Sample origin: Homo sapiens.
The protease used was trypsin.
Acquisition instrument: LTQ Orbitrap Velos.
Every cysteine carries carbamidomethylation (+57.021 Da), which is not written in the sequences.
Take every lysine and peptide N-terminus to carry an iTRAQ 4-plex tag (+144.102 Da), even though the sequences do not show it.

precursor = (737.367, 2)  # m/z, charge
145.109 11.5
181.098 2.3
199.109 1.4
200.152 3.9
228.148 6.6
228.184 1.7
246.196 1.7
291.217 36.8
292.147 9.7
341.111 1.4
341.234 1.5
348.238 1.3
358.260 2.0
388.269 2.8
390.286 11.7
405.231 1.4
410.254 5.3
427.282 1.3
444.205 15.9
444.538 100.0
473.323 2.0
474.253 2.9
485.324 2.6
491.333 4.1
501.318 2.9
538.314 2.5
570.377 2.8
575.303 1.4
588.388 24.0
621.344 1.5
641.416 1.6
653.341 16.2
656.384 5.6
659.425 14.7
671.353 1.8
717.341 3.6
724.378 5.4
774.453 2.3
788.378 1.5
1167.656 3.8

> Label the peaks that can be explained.
145.109 whole tag | 291.217 y1 | 292.147 b1 | 341.234 b2-CH4SO | 390.286 y2 | 405.231 b2 | 473.323 y3-H2O | 474.253 b3-H3PO4 | 491.333 y3 | 570.377 y4-H2O | 588.388 y4 | 641.416 y5-H2O | 659.425 y5 | 717.341 b5-H3PO4 | 774.453 y6 | 788.378 b6-H3PO4

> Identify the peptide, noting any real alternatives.
1. M[+15.9949]LS[+79.9663]QDAPTVK, 99%

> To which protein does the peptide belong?
Nibrin (NBN, O60934), residues 395 to 404.

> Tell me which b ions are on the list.
b1 and b2.

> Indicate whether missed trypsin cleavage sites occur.
No, none.

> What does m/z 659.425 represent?
Identity of m/z 659.425: y5 - the last 5 residues (APTVK), charge 1+.